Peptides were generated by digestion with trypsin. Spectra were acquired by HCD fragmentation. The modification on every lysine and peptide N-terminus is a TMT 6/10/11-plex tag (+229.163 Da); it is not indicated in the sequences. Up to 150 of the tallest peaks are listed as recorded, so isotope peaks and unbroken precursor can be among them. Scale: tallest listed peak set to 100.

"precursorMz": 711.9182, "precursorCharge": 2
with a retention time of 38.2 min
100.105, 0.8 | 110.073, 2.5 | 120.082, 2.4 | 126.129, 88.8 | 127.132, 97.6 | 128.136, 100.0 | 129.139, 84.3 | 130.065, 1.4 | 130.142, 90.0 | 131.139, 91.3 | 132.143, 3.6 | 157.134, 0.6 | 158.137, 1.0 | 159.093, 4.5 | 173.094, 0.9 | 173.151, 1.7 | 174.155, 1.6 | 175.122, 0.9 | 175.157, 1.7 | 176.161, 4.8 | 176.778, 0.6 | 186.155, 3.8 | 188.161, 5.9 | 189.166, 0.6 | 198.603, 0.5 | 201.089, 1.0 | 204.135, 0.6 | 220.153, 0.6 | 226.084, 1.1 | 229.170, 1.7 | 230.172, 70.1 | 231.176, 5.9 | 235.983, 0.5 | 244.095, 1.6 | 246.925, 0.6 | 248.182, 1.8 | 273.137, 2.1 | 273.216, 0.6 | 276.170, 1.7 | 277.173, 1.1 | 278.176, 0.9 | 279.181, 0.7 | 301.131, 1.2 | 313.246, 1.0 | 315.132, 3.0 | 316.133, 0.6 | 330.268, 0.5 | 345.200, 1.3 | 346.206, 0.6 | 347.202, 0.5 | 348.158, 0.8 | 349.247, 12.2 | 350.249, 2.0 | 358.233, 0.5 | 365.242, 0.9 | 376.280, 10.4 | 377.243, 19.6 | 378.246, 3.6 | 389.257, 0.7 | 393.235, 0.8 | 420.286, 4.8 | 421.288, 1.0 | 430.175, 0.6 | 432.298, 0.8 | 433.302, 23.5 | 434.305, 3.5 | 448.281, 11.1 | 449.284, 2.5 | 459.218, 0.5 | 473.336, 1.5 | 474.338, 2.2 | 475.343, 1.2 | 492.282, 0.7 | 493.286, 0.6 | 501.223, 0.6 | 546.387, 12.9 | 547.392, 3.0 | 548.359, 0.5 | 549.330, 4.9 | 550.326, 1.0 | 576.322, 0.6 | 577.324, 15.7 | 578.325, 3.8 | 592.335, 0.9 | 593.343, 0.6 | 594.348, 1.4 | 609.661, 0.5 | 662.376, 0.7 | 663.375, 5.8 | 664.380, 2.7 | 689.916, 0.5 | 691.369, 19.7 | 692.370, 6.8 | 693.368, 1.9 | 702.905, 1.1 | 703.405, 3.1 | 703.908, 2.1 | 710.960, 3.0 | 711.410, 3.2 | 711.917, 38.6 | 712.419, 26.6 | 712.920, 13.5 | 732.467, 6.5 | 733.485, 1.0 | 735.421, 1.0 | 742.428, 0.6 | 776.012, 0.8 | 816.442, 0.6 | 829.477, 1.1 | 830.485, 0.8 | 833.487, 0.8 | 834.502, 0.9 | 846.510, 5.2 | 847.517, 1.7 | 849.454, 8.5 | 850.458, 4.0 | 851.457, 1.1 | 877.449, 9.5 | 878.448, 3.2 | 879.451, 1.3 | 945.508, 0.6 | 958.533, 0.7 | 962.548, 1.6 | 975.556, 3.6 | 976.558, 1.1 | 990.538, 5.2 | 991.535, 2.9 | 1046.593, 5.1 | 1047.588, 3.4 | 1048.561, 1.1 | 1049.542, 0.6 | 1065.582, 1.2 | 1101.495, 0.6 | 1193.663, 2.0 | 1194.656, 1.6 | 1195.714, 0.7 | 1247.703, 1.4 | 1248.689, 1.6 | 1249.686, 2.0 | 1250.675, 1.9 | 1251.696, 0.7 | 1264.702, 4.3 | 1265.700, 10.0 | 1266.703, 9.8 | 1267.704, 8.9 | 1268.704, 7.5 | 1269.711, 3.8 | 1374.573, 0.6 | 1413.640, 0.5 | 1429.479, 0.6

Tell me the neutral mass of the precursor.
1421.822 Da, which is the difference m/z − 1.00728 multiplied by 2.

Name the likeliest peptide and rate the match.
FAENWLGK
Certainty: firm
Competing matches: n/a

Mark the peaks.
120.082: imm F, 126.129: reporter ion, 127.132: reporter ion, 128.136: reporter ion, 129.139: reporter ion, 130.142: reporter ion, 131.139: reporter ion, 132.143: reporter ion 13C, 159.093: imm W, 173.094: AE-CO internal, 201.089: AE internal, 226.084: EN-H2O internal, 230.172: tag ion, 231.176: tag ion 13C, 244.095: EN internal, 273.137: NW-CO internal, 301.131: NW internal, 315.132: AEN internal, 316.133: AEN internal 13C, 349.247: a1, 350.249: a1 13C, 376.280: y1, 377.243: b1, 378.246: b1 13C, 420.286: a2, 421.288: a2 13C, 430.175: ENW internal, 433.302: y2, 434.305: y2 13C, 448.281: b2, 449.284: b2 13C, 546.387: y3, 547.392: y3 13C, 549.330: a3, 577.324: b3, 578.325: b3 13C, 663.375: a4, 664.380: a4 13C, 691.369: b4, 692.370: b4 13C, 693.368: b4 13C2, 703.405: p-NH3++, 703.908: p-NH3++ 13C, 711.917: p++, 712.419: p++ 13C, 712.920: p++ 13C2, 732.467: y4, 846.510: y5, 847.517: y5 13C, 849.454: a5, 850.458: a5 13C, 851.457: a5 13C2, 877.449: b5, 878.448: b5 13C, 879.451: b5 13C2, 958.533: y6-NH3, 975.556: y6, 976.558: y6 13C, 990.538: b6, 991.535: b6 13C, 1046.593: y7, 1047.588: y7 13C